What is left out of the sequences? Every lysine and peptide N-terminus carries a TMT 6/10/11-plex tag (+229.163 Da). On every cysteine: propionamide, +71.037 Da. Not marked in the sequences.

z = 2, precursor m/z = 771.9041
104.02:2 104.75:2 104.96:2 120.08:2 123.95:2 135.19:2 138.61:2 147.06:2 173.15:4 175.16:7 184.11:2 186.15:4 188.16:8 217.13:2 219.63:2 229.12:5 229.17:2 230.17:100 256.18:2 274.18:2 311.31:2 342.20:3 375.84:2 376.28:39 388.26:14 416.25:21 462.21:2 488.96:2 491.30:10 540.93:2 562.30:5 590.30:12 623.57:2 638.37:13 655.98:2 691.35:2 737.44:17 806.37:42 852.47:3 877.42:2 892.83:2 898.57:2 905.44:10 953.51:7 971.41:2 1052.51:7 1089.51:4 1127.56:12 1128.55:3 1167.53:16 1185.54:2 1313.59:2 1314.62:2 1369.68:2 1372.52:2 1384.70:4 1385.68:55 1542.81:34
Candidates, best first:
* WCTDVFDK, 99%
Modified residues: only the fixed ones
Formula: C65[13C]8H109N13[15N]2O19S
Calculated mass: 1541.7954 Da
Mass error: -1.1 ppm
Explained intensity: 71%
Bond coverage: 7 of 7
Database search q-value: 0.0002
From protein: Heat shock 70 kDa protein 12A (Hspa12a, Q8K0U4)
Protein positions: 563-570
Stretches of unproven order: none
Peak annotations: 120.08 (Imm-F); 230.17 (cleaved tag); 376.28 (y1); 388.26 (a1); 416.25 (b1); 491.30 (y2); 562.30 (a2); 590.30 (b2); 638.37 (y3); 691.35 (b3); 737.44 (y4); 806.37 (b4); 852.47 (y5); 905.44 (b5); 953.51 (y6); 1052.51 (b6); 1127.56 (y7); 1167.53 (b7); 1542.81 (p)

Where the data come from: The sample was sourced from Mus musculus. Sample details: material: brain myelin; mixed conditions: wild type and FA2H knockout at 6, 13 and 17 months. Digestion protease: trypsin. Spectrometer: LTQ Orbitrap Velos. The peak lists were processed by MaxQuant, which moves fragments of known charge to their 1+ m/z.